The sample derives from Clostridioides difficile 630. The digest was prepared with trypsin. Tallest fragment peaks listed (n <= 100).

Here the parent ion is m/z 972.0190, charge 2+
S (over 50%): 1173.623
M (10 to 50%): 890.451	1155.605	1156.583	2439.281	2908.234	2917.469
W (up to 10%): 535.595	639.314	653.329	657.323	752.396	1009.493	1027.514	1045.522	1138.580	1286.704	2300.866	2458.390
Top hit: AAGVTGEAIPINGGTNHVHK (0.60); or another sequence or form (0.40)
Measured neutral mass: 1942.023 Da
Peak labels: 639.314 = b8-H2O; 657.323 = b8; 752.396 = b9-H2O; 890.451 = b19-NH3^2; 1155.605 = y11-H2O; 1156.583 = y11-NH3; 1173.623 = y11; 1286.704 = y12